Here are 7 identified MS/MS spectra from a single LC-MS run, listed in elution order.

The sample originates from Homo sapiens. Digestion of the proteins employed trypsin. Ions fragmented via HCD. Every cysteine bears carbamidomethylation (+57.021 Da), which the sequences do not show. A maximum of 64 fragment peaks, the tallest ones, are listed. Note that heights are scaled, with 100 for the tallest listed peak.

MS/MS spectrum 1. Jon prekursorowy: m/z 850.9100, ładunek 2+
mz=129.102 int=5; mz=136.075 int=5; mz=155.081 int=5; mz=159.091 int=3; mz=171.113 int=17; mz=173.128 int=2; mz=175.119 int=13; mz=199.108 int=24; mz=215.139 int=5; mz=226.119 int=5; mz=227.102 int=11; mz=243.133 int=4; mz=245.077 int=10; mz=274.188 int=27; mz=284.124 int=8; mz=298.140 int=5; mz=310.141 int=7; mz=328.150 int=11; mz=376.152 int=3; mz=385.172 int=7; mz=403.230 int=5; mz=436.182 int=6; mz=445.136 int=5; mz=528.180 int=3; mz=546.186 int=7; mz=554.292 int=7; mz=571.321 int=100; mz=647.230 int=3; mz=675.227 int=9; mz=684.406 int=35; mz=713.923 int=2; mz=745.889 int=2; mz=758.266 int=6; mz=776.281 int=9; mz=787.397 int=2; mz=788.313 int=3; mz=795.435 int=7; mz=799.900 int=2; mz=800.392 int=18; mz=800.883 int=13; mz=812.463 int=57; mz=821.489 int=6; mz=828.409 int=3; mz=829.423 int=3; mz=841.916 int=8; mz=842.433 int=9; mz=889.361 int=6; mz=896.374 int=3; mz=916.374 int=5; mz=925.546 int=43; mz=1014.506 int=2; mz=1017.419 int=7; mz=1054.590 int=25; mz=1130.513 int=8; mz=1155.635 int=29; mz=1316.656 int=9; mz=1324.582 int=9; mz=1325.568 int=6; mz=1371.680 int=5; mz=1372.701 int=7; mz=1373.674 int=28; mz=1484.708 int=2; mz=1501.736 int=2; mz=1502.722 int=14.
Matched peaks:
y1 175.12
y2 274.19
y3 403.23
y5 571.32
y6 684.41
y7 812.46
y8 925.55
y9 1054.59
y10 1155.64
y12 1372.70
y13 1501.74
y14++ 799.90
b2 199.11
b3 328.15
b4 385.17
y5-NH3 554.29
y7-NH3 795.44
y13-NH3 1484.71
b3-H2O 310.14
a2 171.11
internal EI-CO 215.14
internal PE 227.10
internal EI 243.13
internal PEG 284.12
internal PAE 298.14
Likeliest peptide: TPEGCTEIQLPAEVR isolated at M+1
Confidence in the match: 90%
Other candidates: none found
Matched intensity: 64%
Source protein: E3 ubiquitin-protein ligase E3D (UBE3D, Q7Z6J8)
Observed mass: 1699.805 Da (M+1 peak)

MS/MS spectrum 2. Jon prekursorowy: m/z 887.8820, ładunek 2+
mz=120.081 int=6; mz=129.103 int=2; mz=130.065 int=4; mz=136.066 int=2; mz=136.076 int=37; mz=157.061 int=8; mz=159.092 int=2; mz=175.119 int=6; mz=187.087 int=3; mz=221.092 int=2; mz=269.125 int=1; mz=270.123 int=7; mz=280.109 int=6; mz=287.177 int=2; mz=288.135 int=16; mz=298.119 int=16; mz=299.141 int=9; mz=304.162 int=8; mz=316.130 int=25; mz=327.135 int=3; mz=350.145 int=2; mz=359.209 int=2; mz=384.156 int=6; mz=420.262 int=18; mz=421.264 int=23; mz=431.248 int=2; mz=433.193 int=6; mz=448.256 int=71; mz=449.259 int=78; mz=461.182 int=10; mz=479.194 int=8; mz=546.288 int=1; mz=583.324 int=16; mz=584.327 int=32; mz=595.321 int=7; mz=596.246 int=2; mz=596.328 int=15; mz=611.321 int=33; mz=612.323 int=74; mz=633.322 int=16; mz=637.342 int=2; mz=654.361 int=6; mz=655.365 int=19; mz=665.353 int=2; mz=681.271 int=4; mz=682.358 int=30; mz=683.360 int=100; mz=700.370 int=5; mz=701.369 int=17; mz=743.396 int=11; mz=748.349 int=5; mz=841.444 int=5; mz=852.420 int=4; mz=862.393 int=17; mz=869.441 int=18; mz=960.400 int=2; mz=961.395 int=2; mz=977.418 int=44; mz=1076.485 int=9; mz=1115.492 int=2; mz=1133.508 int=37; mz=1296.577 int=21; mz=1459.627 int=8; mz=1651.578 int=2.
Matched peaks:
y1 175.12
y2 304.16
y4 546.29
y5 633.32
y6 748.35
y7 862.39
y8 977.42
y9 1076.49
y10 1133.51
y11 1296.58
y12 1459.63
b2 316.13
b3 479.19
y8-NH3 960.40
y10-H2O 1115.49
b2-H2O 298.12
b3-H2O 461.18
b5-H2O 681.27
a2 288.14
internal YYG 384.16
imm(Y) 136.08
imm(W) 159.09
Likeliest peptide: EWYYGVN(deam)NDSLEER
Confidence in the match: 98%
Other candidates: none found
Matched intensity: 31%
Source protein: Protein kintoun (DNAAF2, Q9NVR5)
Observed mass: 1773.749 Da

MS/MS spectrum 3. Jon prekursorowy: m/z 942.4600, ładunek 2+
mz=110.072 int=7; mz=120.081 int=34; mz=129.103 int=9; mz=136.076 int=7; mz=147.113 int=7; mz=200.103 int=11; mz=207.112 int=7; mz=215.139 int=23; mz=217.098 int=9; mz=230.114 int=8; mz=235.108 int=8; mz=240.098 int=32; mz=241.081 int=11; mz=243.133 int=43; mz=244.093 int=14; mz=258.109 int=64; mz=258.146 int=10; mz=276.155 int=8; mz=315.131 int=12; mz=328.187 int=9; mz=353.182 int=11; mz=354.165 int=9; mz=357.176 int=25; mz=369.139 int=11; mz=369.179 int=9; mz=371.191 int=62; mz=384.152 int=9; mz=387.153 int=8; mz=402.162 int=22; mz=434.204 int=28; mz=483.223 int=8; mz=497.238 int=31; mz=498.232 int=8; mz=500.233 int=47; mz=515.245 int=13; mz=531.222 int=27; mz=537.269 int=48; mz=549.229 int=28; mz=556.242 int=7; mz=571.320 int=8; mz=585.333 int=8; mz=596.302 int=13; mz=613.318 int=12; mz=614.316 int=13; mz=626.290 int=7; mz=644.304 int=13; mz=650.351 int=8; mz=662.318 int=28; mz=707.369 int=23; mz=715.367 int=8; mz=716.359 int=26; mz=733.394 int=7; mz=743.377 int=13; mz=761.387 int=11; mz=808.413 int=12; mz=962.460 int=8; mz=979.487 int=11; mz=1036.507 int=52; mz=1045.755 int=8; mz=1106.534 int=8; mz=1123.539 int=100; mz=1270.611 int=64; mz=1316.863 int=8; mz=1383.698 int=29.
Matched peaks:
y1 147.11
y2 276.16
y4 537.27
y5 650.35
y6 707.37
y7 808.41
y9 979.49
y10 1036.51
y11 1123.54
y12 1270.61
y13 1383.70
b2 243.13
b3 371.19
b4 500.23
b5 613.32
y1-H2O 129.10
y2-H2O 258.15
y9-NH3 962.46
b3-H2O 353.18
b3-NH3 354.17
a2 215.14
internal FS-CO 207.11
internal FS-H2O 217.10
internal EQ-CO 230.11
internal FS 235.11
internal EQ-H2O 240.10
internal EQ 258.11
internal EQE-H2O 369.14
internal EQE 387.15
imm(F) 120.08
b5 isotope 614.32
Likeliest peptide: LEQELFSGGNTGINFEK isolated at M+1
Confidence in the match: 90%
Other candidates: none found
Matched intensity: 63%
Observed mass: 1882.905 Da (M+1 peak)

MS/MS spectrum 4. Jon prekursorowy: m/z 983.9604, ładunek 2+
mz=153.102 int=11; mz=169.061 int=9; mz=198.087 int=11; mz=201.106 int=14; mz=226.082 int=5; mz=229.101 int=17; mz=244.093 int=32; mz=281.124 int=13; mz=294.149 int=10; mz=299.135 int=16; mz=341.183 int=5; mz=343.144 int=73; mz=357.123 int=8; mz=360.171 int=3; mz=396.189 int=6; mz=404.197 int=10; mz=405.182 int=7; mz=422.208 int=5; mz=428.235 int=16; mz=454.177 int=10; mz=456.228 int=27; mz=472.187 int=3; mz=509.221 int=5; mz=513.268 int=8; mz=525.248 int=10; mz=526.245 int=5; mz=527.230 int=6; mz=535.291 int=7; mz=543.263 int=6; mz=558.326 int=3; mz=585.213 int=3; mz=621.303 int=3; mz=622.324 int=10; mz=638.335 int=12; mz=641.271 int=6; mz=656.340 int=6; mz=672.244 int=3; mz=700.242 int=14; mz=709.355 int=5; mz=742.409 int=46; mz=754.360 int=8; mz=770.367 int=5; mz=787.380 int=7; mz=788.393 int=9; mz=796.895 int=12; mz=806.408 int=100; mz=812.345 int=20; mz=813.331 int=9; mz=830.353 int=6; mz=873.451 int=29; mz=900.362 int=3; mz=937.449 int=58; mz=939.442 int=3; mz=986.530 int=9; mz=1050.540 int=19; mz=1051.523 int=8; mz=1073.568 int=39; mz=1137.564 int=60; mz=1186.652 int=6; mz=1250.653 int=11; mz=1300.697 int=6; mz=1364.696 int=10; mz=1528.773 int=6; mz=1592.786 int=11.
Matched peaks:
y2 294.15
y3 422.21
y4 535.29
y5 622.32
y6 709.36
y7 806.41
y8 937.45
y9 1050.54
y10 1137.56
y11 1250.65
y12 1364.70
y14 1592.79
y14++ 796.90
b3 244.09
b5 472.19
b8 830.35
y3-H2O 404.20
y3-NH3 405.18
y5-CH4SO 558.33
y7-CH4SO 742.41
y7-H2O 788.39
y8-CH4SO 873.45
y9-CH4SO 986.53
y10-CH4SO 1073.57
y11-CH4SO 1186.65
y12-CH4SO 1300.70
b2-H2O 169.06
b3-H2O 226.08
b4-H2O 357.12
b5-H2O 454.18
b6-H2O 585.21
b7-NH3 700.24
b8-H2O 812.35
b8-NH3 813.33
b9-NH3 900.36
internal MP-CO 201.11
internal MP 229.10
internal PMN 343.14
internal PMNI 456.23
internal PSSLQ 513.27
internal PMNIS 543.26
internal PMNISI 656.34
Likeliest peptide: EGGMPMNISIMPSSLQM(ox)K
Confidence in the match: 99%
Other candidates: none found
Matched intensity: 82%
Source protein: E3 ubiquitin-protein ligase E3D (UBE3D, Q7Z6J8)
Observed mass: 1965.906 Da

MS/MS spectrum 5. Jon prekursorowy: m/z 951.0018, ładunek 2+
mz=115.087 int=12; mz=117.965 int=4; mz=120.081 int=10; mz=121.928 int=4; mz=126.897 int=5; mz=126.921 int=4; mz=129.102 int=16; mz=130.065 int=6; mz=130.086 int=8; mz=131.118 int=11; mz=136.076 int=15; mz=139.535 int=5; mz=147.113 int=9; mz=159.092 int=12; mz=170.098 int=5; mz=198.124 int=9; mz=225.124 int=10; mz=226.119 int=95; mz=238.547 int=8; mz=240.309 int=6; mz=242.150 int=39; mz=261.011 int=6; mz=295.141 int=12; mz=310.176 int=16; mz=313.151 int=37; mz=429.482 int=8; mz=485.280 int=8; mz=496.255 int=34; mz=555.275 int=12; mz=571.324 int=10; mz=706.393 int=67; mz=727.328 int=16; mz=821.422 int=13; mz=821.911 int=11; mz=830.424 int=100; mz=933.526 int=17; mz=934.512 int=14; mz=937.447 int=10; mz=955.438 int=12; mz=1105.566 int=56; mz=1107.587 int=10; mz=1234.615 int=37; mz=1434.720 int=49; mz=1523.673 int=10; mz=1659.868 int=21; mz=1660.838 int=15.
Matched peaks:
y1 147.11
y2 310.18
y3 496.26
y5 706.39
y7 933.53
y9 1105.57
y10 1234.62
y12 1434.72
y14++ 830.42
b2 242.15
y1-H2O 129.10
y1-NH3 130.09
y14-H2O++ 821.42
y14-NH3++ 821.91
b2-NH3 225.12
internal QP-CO 198.12
internal QP 226.12
internal PQS-H2O 295.14
internal PQS 313.15
internal PQSLQ(deam) 555.28
imm(Y) 136.08
imm(W) 159.09
Likeliest peptide: IQPQSLQ(deam)GDLNPLWYK
Confidence in the match: 85%
Other candidates: IQPQSLQGDLN(deam)PLWYK (prob. 15%)
Positional isomers that this scan does not fully resolve.
Matched intensity: 75%
Source protein: Protein kintoun (DNAAF2, Q9NVR5)
Observed mass: 1899.989 Da

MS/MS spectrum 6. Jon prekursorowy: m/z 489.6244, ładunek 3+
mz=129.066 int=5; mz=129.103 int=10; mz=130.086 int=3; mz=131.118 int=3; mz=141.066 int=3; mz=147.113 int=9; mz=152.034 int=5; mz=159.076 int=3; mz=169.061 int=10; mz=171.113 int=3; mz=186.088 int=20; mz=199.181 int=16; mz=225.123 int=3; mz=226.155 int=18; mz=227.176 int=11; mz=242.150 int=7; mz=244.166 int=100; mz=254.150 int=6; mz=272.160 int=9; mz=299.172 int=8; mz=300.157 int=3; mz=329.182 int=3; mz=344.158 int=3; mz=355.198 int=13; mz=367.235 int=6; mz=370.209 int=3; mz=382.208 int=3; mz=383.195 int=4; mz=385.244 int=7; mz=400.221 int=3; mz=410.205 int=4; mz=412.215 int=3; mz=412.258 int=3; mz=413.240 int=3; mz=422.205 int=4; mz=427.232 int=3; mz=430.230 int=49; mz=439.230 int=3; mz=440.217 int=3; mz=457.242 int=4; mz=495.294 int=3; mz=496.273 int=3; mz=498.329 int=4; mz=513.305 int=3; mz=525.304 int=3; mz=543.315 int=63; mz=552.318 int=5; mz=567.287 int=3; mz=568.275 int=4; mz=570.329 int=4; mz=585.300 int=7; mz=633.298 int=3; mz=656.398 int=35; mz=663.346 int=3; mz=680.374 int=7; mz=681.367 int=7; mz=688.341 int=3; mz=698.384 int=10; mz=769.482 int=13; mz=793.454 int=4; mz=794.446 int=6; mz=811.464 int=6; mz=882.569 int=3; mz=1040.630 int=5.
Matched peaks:
y1 147.11
y2 244.17
y4 430.23
y5 543.32
y5++ 272.16
y6 656.40
y7 769.48
y7++ 385.24
y8 882.57
y10 1040.63
b2 186.09
b3 299.17
b4 427.23
b6 585.30
b7 698.38
b8 811.46
y1-H2O 129.10
y1-NH3 130.09
y2-H2O 226.16
y3-H2O 355.20
y4-H2O 412.22
y5-H2O 525.30
b2-NH3 169.06
b4-NH3 410.21
b6-H2O 567.29
b6-NH3 568.28
b7-H2O 680.37
b8-H2O 793.45
b8-NH3 794.45
internal SA-H2O 141.07
internal SA 159.08
internal LG 171.11
internal LL-CO 199.18
internal LL 227.18
internal QL 242.15
internal LGE 300.16
internal LQS 329.18
internal QLQ 370.21
internal LQSA 400.22
internal ILGE 413.24
internal QLQS 457.24
Likeliest peptide: GQLQSALLILGEPK
Confidence in the match: 99%
Other candidates: none found
Matched intensity: 85%
Source protein: E3 ubiquitin-protein ligase E3D (UBE3D, Q7Z6J8)
Observed mass: 1465.851 Da

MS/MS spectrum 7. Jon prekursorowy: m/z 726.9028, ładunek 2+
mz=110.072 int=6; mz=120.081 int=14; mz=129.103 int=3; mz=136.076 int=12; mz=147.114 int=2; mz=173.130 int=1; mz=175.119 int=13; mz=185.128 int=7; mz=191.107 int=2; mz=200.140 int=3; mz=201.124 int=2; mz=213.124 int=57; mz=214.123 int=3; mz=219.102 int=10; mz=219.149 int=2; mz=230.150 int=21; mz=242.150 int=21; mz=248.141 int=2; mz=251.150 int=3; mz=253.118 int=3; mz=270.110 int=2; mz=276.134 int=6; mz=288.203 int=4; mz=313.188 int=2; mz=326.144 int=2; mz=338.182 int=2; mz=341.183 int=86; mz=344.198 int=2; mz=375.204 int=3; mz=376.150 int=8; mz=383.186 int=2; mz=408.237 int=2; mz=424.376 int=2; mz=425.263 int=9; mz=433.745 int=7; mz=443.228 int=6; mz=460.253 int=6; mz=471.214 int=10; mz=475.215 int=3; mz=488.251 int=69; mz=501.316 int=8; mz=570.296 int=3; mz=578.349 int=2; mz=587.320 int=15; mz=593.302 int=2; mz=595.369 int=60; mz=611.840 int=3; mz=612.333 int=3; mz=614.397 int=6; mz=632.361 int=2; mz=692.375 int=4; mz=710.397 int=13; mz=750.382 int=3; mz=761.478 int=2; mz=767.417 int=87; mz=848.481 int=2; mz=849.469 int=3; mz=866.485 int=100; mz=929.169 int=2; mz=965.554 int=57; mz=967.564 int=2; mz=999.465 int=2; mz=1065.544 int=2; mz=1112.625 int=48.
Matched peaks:
y1 175.12
y2 288.20
y3 425.26
y5 595.37
y6 710.40
y7 767.42
y8 866.49
y8++ 433.75
y9 965.55
y10 1112.63
b2 213.12
b3 341.18
b4 488.25
b5 587.32
y3-NH3 408.24
y7-H2O++ 375.20
y8-H2O 848.48
y11-H2O++ 611.84
y11-NH3++ 612.33
b5-NH3 570.30
a2 185.13
a3 313.19
a4 460.25
internal LQ 242.15
internal QF-CO 248.14
internal LH 251.15
internal QF 276.13
imm(H) 110.07
imm(F) 120.08
Likeliest peptide: (ac)-GLQFVVGDGLHLR
Confidence in the match: 99%
Other candidates: none found
Matched intensity: 83%
Source protein: E3 ubiquitin-protein ligase E3D (UBE3D, Q7Z6J8)
Observed mass: 1451.791 Da